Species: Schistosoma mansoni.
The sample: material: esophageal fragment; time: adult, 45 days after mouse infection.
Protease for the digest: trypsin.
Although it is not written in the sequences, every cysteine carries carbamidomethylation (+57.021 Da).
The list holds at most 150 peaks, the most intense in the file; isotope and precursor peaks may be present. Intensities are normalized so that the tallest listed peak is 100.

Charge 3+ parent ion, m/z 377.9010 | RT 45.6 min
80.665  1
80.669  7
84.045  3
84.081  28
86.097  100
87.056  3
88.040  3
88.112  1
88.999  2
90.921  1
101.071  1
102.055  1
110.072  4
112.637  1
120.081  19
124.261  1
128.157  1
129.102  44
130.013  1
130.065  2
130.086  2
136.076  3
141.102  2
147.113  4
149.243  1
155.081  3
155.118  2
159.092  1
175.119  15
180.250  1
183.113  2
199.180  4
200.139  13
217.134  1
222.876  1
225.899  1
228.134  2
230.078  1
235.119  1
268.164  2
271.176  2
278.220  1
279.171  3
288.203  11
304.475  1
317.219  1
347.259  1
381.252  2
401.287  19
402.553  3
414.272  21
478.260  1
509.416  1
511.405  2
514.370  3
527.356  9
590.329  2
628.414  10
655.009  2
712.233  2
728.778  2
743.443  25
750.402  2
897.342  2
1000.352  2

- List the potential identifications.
  LFKDNLIIR
Estimated confidence: very high, 99%
Could also be: -

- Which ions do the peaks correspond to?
  86.10 → L/I immonium
84.08 → K-NH3 immonium
743.44 → y6
401.29 → y3
120.08 → F immonium
175.12 → y1
200.14 → int. NL-CO
288.20 → y2
628.41 → y5
514.37 → y4
88.04 → D immonium
87.06 → N immonium
271.18 → y2-NH3
228.13 → int. NL
230.08 → int. DN

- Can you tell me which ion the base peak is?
  Assignment for m/z 86.097: L/I immonium, i.e. the immonium ion of leucine or isoleucine.

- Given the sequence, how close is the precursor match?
  The calculated m/z comes out at 377.9010, for an error of 0.0 ppm.

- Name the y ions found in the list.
  y1, y2, y3, y4, y5 and y6.

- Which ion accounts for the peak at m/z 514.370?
  Peak at m/z 514.370, assigned y4: the last 4 residues (LIIR), charge 1+.